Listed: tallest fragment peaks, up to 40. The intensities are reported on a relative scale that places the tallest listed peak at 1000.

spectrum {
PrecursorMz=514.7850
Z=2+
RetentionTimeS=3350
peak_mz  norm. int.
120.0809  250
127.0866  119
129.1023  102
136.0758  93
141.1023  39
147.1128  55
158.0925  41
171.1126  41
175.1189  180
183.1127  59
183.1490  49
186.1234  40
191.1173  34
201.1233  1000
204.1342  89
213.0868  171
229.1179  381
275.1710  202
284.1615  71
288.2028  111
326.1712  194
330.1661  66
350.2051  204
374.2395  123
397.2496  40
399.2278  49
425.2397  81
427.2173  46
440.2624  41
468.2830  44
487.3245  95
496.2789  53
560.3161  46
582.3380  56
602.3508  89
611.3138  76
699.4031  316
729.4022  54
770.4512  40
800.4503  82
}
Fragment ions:
| m/z | ion |
|---|---|
| 147.1128 | y1 |
| 204.1342 | y2 |
| 275.1710 | y3 |
| 374.2395 | y4 |
| 487.3245 | y5 |
| 602.3508 | y6 |
| 699.4031 | y7 |
| 350.2051 | y7^2+ |
| 800.4503 | y8 |
| 229.1179 | b2 |
| 330.1661 | b3 |
| 427.2173 | b4 |
| 129.1023 | y1-18 |
| 186.1234 | y2-18 |
| 201.1233 | a2 |
| 171.1126 | internal-VA |
| 213.0868 | internal-PD |
| 326.1712 | internal-PDI |
| 425.2397 | internal-PDIV |
| 496.2789 | internal-PDIVA |
Sequences that fit:
  DLTPDIVAGK (confident, 99%)
PTMs: none
Formula: C45H77N11O16
Matched intensity: 70%
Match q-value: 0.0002
Measured neutral mass: 1027.555 Da
Order taken from the database: D1-L2

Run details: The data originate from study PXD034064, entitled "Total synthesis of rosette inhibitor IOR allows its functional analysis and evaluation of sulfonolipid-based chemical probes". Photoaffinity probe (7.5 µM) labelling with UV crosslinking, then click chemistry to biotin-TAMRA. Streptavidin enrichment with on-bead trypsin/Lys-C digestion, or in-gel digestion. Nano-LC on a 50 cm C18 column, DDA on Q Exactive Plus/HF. Peptides were generated by digestion with trypsin.